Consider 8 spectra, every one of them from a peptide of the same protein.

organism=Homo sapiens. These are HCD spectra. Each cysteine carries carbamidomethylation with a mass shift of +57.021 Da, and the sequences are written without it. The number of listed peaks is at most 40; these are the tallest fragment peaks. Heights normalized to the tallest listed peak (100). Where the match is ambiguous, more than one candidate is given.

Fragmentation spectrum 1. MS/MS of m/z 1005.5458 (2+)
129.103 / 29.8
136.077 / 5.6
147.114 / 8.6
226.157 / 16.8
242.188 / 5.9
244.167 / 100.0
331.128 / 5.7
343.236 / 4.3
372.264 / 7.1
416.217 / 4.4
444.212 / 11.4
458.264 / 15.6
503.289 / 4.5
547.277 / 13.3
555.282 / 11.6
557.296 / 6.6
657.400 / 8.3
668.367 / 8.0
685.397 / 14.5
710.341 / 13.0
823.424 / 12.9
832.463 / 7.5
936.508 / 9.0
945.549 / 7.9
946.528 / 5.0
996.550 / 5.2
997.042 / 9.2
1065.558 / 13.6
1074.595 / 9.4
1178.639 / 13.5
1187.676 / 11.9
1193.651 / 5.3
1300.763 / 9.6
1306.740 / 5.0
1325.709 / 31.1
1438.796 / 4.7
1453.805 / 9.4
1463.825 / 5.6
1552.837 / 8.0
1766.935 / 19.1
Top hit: KLTDNIFLEILYSTDPK [near certain, 99%]
Fragment annotation:
129.103 / 29.8 (y1-H2O)
136.077 / 5.6 (Imm-Y)
147.114 / 8.6 (y1)
226.157 / 16.8 (y2-H2O)
242.188 / 5.9 (b2)
244.167 / 100.0 (y2)
331.128 / 5.7 (int TDN)
343.236 / 4.3 (b3)
372.264 / 7.1 (unknown)
416.217 / 4.4 (unknown)
444.212 / 11.4 (int LTDN)
458.264 / 15.6 (b4)
503.289 / 4.5 (int IFLE)
547.277 / 13.3 (y5)
555.282 / 11.6 (b5-NH3)
557.296 / 6.6 (unknown)
657.400 / 8.3 (a6)
668.367 / 8.0 (b6-NH3)
685.397 / 14.5 (b6)
710.341 / 13.0 (y6)
823.424 / 12.9 (y7)
832.463 / 7.5 (b7)
936.508 / 9.0 (y8)
945.549 / 7.9 (b8)
946.528 / 5.0 (unknown)
996.550 / 5.2 (precursor-H2O++)
997.042 / 9.2 (precursor-NH3++)
1065.558 / 13.6 (y9)
1074.595 / 9.4 (b9)
1178.639 / 13.5 (y10)
1187.676 / 11.9 (b10)
1193.651 / 5.3 (unknown)
1300.763 / 9.6 (b11)
1306.740 / 5.0 (unknown)
1325.709 / 31.1 (y11)
1438.796 / 4.7 (y12)
1453.805 / 9.4 (unknown)
1463.825 / 5.6 (b12)
1552.837 / 8.0 (y13)
1766.935 / 19.1 (b15)

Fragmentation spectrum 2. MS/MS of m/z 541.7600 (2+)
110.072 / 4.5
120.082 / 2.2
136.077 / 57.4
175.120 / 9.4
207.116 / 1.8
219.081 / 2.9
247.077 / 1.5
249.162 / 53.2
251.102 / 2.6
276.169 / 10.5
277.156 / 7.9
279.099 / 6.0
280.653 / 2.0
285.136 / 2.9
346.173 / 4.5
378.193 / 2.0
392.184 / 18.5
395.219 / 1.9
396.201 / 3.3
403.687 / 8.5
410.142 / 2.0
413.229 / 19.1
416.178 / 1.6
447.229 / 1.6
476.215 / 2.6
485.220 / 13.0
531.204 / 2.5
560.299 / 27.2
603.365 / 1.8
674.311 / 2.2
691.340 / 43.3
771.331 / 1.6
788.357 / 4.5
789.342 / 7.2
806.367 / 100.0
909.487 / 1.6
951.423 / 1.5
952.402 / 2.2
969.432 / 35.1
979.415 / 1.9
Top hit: LYDMFHTR [near certain, 99%]
Fragment annotation:
110.072 / 4.5 (Imm-H)
120.082 / 2.2 (Imm-F)
136.077 / 57.4 (Imm-Y)
175.120 / 9.4 (y1)
207.116 / 1.8 (unknown)
219.081 / 2.9 (int DM-CO)
247.077 / 1.5 (int DM)
249.162 / 53.2 (a2)
251.102 / 2.6 (int YD-CO)
276.169 / 10.5 (y2)
277.156 / 7.9 (b2)
279.099 / 6.0 (int YD)
280.653 / 2.0 (y4++)
285.136 / 2.9 (int FH)
346.173 / 4.5 (y5++)
378.193 / 2.0 (unknown)
392.184 / 18.5 (b3)
395.219 / 1.9 (y3-H2O)
396.201 / 3.3 (y3-NH3)
403.687 / 8.5 (y6++)
410.142 / 2.0 (int YDM)
413.229 / 19.1 (y3)
416.178 / 1.6 (int MFH)
447.229 / 1.6 (unknown)
476.215 / 2.6 (y7-H2O++)
485.220 / 13.0 (y7++)
531.204 / 2.5 (int DMFH)
560.299 / 27.2 (y4)
603.365 / 1.8 (unknown)
674.311 / 2.2 (y5-NH3)
691.340 / 43.3 (y5)
771.331 / 1.6 (unknown)
788.357 / 4.5 (y6-H2O)
789.342 / 7.2 (b6-H2O)
806.367 / 100.0 (y6)
909.487 / 1.6 (unknown)
951.423 / 1.5 (y7-H2O)
952.402 / 2.2 (y7-NH3)
969.432 / 35.1 (y7)
979.415 / 1.9 (unknown)

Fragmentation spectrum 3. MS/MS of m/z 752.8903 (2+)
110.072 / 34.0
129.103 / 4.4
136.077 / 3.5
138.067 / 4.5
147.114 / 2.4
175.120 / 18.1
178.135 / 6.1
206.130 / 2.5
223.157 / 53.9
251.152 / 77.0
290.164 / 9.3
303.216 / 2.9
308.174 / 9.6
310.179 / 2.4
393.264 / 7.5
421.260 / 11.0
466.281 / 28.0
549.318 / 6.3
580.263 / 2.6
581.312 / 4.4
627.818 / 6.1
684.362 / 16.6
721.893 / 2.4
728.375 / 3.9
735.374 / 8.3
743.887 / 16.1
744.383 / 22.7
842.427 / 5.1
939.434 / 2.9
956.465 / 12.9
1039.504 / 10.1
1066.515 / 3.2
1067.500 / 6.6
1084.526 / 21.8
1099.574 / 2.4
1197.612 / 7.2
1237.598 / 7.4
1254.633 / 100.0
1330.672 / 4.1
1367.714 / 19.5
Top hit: HLGIQNNFDYKR [near certain, 99%]
Fragment annotation:
110.072 / 34.0 (Imm-H)
129.103 / 4.4 (unknown)
136.077 / 3.5 (Imm-Y)
138.067 / 4.5 (unknown)
147.114 / 2.4 (unknown)
175.120 / 18.1 (y1)
178.135 / 6.1 (unknown)
206.130 / 2.5 (unknown)
223.157 / 53.9 (a2)
251.152 / 77.0 (b2)
290.164 / 9.3 (b3-H2O)
303.216 / 2.9 (y2)
308.174 / 9.6 (b3)
310.179 / 2.4 (unknown)
393.264 / 7.5 (a4)
421.260 / 11.0 (b4)
466.281 / 28.0 (y3)
549.318 / 6.3 (b5)
580.263 / 2.6 (unknown)
581.312 / 4.4 (y4)
627.818 / 6.1 (y10++)
684.362 / 16.6 (y11++)
721.893 / 2.4 (unknown)
728.375 / 3.9 (y5)
735.374 / 8.3 (unknown)
743.887 / 16.1 (precursor-H2O++)
744.383 / 22.7 (precursor-NH3++)
842.427 / 5.1 (y6)
939.434 / 2.9 (y7-NH3)
956.465 / 12.9 (y7)
1039.504 / 10.1 (b9)
1066.515 / 3.2 (y8-H2O)
1067.500 / 6.6 (y8-NH3)
1084.526 / 21.8 (y8)
1099.574 / 2.4 (unknown)
1197.612 / 7.2 (y9)
1237.598 / 7.4 (y10-NH3)
1254.633 / 100.0 (y10)
1330.672 / 4.1 (b11)
1367.714 / 19.5 (y11)

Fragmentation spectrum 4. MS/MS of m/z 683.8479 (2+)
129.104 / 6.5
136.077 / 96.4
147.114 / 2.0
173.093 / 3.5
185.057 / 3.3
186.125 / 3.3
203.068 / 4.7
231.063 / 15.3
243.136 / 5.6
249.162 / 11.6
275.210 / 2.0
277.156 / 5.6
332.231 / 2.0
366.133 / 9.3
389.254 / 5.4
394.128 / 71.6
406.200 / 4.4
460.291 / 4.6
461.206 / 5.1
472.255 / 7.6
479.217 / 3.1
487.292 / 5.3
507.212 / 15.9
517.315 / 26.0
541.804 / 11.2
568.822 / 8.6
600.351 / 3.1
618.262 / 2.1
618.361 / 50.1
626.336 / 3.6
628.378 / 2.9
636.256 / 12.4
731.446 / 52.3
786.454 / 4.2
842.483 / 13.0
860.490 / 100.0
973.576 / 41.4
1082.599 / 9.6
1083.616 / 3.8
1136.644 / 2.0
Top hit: DDYIEITGAGGKK [near certain, 99%]
Fragment annotation:
129.104 / 6.5 (y1-H2O)
136.077 / 96.4 (Imm-Y)
147.114 / 2.0 (y1)
173.093 / 3.5 (unknown)
185.057 / 3.3 (unknown)
186.125 / 3.3 (int GK)
203.068 / 4.7 (a2)
231.063 / 15.3 (b2)
243.136 / 5.6 (int IE)
249.162 / 11.6 (int YI-CO)
275.210 / 2.0 (y2)
277.156 / 5.6 (int YI)
332.231 / 2.0 (y3)
366.133 / 9.3 (a3)
389.254 / 5.4 (y4)
394.128 / 71.6 (b3)
406.200 / 4.4 (int YIE)
460.291 / 4.6 (y5)
461.206 / 5.1 (unknown)
472.255 / 7.6 (unknown)
479.217 / 3.1 (a4)
487.292 / 5.3 (y10++)
507.212 / 15.9 (b4)
517.315 / 26.0 (y6)
541.804 / 11.2 (unknown)
568.822 / 8.6 (y11++)
600.351 / 3.1 (y7-H2O)
618.262 / 2.1 (unknown)
618.361 / 50.1 (y7)
626.336 / 3.6 (y12++)
628.378 / 2.9 (unknown)
636.256 / 12.4 (b5)
731.446 / 52.3 (y8)
786.454 / 4.2 (unknown)
842.483 / 13.0 (y9-H2O)
860.490 / 100.0 (y9)
973.576 / 41.4 (y10)
1082.599 / 9.6 (unknown)
1083.616 / 3.8 (unknown)
1136.644 / 2.0 (y11)

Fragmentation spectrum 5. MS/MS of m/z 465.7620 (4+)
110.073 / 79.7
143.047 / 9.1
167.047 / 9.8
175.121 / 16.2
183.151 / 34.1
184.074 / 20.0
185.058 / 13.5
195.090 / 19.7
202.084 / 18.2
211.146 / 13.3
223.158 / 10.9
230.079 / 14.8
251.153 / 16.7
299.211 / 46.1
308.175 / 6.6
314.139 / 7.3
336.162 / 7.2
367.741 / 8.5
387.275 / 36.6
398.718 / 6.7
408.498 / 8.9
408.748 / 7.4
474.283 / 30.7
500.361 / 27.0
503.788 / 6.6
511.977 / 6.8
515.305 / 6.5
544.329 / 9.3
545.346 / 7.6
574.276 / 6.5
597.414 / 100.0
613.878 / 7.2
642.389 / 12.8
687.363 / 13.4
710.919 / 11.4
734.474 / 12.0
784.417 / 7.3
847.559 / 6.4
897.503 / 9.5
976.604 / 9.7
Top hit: NDPIHGHIELHPLLVR [near certain, 99%]
Fragment annotation:
110.073 / 79.7 (Imm-H)
143.047 / 9.1 (unknown)
167.047 / 9.8 (unknown)
175.121 / 16.2 (y1)
183.151 / 34.1 (int PI-CO)
184.074 / 20.0 (unknown)
185.058 / 13.5 (unknown)
195.090 / 19.7 (int HG)
202.084 / 18.2 (a2)
211.146 / 13.3 (int PI)
223.158 / 10.9 (int IH-CO)
230.079 / 14.8 (b2)
251.153 / 16.7 (int IH)
299.211 / 46.1 (y5++)
308.175 / 6.6 (int IHG)
314.139 / 7.3 (unknown)
336.162 / 7.2 (unknown)
367.741 / 8.5 (y6++)
387.275 / 36.6 (y3)
398.718 / 6.7 (unknown)
408.498 / 8.9 (y14++++)
408.748 / 7.4 (y14++++ isotope)
474.283 / 30.7 (y12+++)
500.361 / 27.0 (y4)
503.788 / 6.6 (unknown)
511.977 / 6.8 (y13+++)
515.305 / 6.5 (unknown)
544.329 / 9.3 (y14+++)
545.346 / 7.6 (y9++)
574.276 / 6.5 (unknown)
597.414 / 100.0 (y5)
613.878 / 7.2 (y10++)
642.389 / 12.8 (y11++)
687.363 / 13.4 (unknown)
710.919 / 11.4 (y12++)
734.474 / 12.0 (y6)
784.417 / 7.3 (unknown)
847.559 / 6.4 (y7)
897.503 / 9.5 (unknown)
976.604 / 9.7 (y8)

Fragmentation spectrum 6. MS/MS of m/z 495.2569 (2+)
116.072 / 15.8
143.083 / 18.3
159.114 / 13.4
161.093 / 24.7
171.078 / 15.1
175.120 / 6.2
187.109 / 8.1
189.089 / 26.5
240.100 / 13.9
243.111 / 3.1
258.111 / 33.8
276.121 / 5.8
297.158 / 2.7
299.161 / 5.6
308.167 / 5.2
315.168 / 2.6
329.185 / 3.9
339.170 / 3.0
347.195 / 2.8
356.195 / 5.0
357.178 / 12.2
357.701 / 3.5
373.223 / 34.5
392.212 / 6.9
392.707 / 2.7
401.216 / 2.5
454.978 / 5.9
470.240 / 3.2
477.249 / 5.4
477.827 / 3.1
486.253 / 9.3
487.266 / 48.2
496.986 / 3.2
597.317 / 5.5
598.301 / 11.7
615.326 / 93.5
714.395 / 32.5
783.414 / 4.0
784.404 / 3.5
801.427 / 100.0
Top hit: STSVQNPTR [near certain, 99%]
Fragment annotation:
116.072 / 15.8 (unknown)
143.083 / 18.3 (unknown)
159.114 / 13.4 (int SV-CO)
161.093 / 24.7 (a2)
171.078 / 15.1 (b2-H2O)
175.120 / 6.2 (y1)
187.109 / 8.1 (int SV)
189.089 / 26.5 (b2)
240.100 / 13.9 (unknown)
243.111 / 3.1 (int QN)
258.111 / 33.8 (b3-H2O)
276.121 / 5.8 (b3)
297.158 / 2.7 (int SVQ-H2O)
299.161 / 5.6 (y5-H2O++)
308.167 / 5.2 (y5++)
315.168 / 2.6 (int SVQ)
329.185 / 3.9 (unknown)
339.170 / 3.0 (unknown)
347.195 / 2.8 (unknown)
356.195 / 5.0 (y3-NH3)
357.178 / 12.2 (b4-H2O)
357.701 / 3.5 (y6++)
373.223 / 34.5 (y3)
392.212 / 6.9 (y7-H2O++)
392.707 / 2.7 (y7-NH3++)
401.216 / 2.5 (y7++)
454.978 / 5.9 (unknown)
470.240 / 3.2 (y4-NH3)
477.249 / 5.4 (unknown)
477.827 / 3.1 (unknown)
486.253 / 9.3 (precursor-H2O++)
487.266 / 48.2 (y4)
496.986 / 3.2 (unknown)
597.317 / 5.5 (y5-H2O)
598.301 / 11.7 (y5-NH3)
615.326 / 93.5 (y5)
714.395 / 32.5 (y6)
783.414 / 4.0 (y7-H2O)
784.404 / 3.5 (y7-NH3)
801.427 / 100.0 (y7)

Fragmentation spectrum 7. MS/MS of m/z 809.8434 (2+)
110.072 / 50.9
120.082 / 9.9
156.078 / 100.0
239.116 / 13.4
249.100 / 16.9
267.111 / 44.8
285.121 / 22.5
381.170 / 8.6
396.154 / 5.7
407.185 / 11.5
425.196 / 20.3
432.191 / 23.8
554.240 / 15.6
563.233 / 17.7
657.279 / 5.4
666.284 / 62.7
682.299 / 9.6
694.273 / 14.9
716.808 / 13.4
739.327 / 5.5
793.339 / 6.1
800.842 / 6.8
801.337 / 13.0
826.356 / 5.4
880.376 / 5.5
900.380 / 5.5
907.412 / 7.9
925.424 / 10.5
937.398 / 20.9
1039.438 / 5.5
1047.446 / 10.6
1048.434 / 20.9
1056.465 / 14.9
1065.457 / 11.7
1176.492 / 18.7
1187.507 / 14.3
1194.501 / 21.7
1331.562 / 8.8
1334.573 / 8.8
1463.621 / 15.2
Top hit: WTHEQGSVMMFEH [near certain, 99%]
Fragment annotation:
110.072 / 50.9 (Imm-H)
120.082 / 9.9 (Imm-F)
156.078 / 100.0 (y1)
239.116 / 13.4 (int TH)
249.100 / 16.9 (unknown)
267.111 / 44.8 (y2-H2O)
285.121 / 22.5 (y2)
381.170 / 8.6 (unknown)
396.154 / 5.7 (unknown)
407.185 / 11.5 (b3-H2O)
425.196 / 20.3 (b3)
432.191 / 23.8 (y3)
554.240 / 15.6 (b4)
563.233 / 17.7 (y4)
657.279 / 5.4 (y11-H2O++)
666.284 / 62.7 (y11++)
682.299 / 9.6 (b5)
694.273 / 14.9 (y5)
716.808 / 13.4 (y12++)
739.327 / 5.5 (b6)
793.339 / 6.1 (y6)
800.842 / 6.8 (precursor-H2O++)
801.337 / 13.0 (precursor-NH3++)
826.356 / 5.4 (b7)
880.376 / 5.5 (y7)
900.380 / 5.5 (unknown)
907.412 / 7.9 (b8-H2O)
925.424 / 10.5 (b8)
937.398 / 20.9 (y8)
1039.438 / 5.5 (b9-NH3)
1047.446 / 10.6 (y9-H2O)
1048.434 / 20.9 (y9-NH3)
1056.465 / 14.9 (b9)
1065.457 / 11.7 (y9)
1176.492 / 18.7 (y10-H2O)
1187.507 / 14.3 (b10)
1194.501 / 21.7 (y10)
1331.562 / 8.8 (y11)
1334.573 / 8.8 (b11)
1463.621 / 15.2 (b12)

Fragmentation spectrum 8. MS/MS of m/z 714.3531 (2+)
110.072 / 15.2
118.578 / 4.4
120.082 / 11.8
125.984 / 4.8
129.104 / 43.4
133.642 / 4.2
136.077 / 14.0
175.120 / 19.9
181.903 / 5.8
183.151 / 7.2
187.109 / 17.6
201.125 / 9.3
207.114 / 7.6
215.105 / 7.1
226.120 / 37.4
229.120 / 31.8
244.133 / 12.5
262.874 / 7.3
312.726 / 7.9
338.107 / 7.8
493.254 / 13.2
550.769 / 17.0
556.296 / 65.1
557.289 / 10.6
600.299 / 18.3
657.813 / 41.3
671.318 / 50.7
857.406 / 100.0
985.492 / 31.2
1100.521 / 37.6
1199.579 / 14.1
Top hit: IDVDKWDYFAR [near certain, 99%]
Fragment annotation:
110.072 / 15.2 (unknown)
118.578 / 4.4 (unknown)
120.082 / 11.8 (Imm-F)
125.984 / 4.8 (unknown)
129.104 / 43.4 (unknown)
133.642 / 4.2 (unknown)
136.077 / 14.0 (Imm-Y)
175.120 / 19.9 (y1)
181.903 / 5.8 (unknown)
183.151 / 7.2 (unknown)
187.109 / 17.6 (int DV-CO)
201.125 / 9.3 (a2)
207.114 / 7.6 (unknown)
215.105 / 7.1 (int DV)
226.120 / 37.4 (unknown)
229.120 / 31.8 (b2)
244.133 / 12.5 (int DK)
262.874 / 7.3 (unknown)
312.726 / 7.9 (unknown)
338.107 / 7.8 (unknown)
493.254 / 13.2 (y7++)
550.769 / 17.0 (y8++)
556.296 / 65.1 (y4)
557.289 / 10.6 (unknown)
600.299 / 18.3 (y9++)
657.813 / 41.3 (y10++)
671.318 / 50.7 (y5)
857.406 / 100.0 (y6)
985.492 / 31.2 (y7)
1100.521 / 37.6 (y8)
1199.579 / 14.1 (y9)

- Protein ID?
  Deoxynucleoside triphosphate triphosphohydrolase SAMHD1 (SAMHD1, Q9Y3Z3).

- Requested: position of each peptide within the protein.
  NDPIHGHIELHPLLVR (119-134), WTHEQGSVMMFEH (231-243), IDVDKWDYFAR (308-318), HLGIQNNFDYKR (322-333), LYDMFHTR (359-366), DDYIEITGAGGKK (394-406), KLTDNIFLEILYSTDPK (421-437), STSVQNPTR (601-609).

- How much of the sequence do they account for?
  Together they cover 99 out of 626 residues (16%).